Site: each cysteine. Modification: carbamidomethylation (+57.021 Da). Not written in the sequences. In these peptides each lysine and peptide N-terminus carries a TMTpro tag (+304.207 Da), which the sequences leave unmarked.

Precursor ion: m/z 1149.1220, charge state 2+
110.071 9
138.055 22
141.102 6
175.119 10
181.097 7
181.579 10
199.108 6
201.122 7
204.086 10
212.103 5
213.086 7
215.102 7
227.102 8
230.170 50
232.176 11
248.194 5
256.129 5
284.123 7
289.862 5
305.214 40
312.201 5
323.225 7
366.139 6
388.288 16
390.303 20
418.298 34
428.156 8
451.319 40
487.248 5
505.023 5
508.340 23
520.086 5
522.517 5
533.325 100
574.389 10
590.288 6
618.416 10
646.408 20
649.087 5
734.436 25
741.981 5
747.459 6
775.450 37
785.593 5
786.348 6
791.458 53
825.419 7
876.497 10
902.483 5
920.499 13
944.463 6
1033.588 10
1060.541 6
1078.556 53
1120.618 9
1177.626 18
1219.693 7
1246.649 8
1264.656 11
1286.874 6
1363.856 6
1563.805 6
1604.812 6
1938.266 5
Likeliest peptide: LDIETSDVSLEGPEGK
Estimated probability: 99%
Molecular formula: C87[13C]14H167N19[15N]4O36
Error: -0.0 ppm
Backbone bonds with an ion: 13 of 15
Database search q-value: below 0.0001
From protein: AHNAK nucleoprotein (Ahnak, E9Q616)
Position in protein: 1161-1176
Organism: Mus musculus
Precursor neutral mass: 2296.229 Da
Residues whose order the peaks leave open: S6-D7, P13-E14
Fragment ions: 199.108 internal PE-CO; 201.122 internal SL; 215.102 internal DV; 227.102 internal PE; 284.123 internal EGP; 305.214 intact tag; 390.303 a1; 418.298 b1; 451.319 y1; 508.340 y2; 533.325 b2; 618.416 a3; 646.408 b3; 734.436 y4; 747.459 a4; 775.450 b4; 791.458 y5; 876.497 b5; 902.483 y6-H2O; 920.499 y6; 1033.588 y7; 1060.541 b7-H2O; 1078.556 b7; 1120.618 y8; 1177.626 b8; 1219.693 y9; 1246.649 b9-H2O; 1264.656 b9; 1563.805 b12

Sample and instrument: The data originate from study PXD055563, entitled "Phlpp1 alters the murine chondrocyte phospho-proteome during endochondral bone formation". In terms of species, the sample is from Mus musculus. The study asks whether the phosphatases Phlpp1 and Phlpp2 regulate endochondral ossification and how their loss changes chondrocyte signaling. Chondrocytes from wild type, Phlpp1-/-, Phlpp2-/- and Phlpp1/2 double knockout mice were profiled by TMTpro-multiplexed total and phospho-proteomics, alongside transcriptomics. Conditions of this sample: material: chondrocytes; extract: total protein (unenriched); fraction: 06. The proteins were cleaved with trypsin. For these measurements the instrument was Orbitrap Fusion Lumos.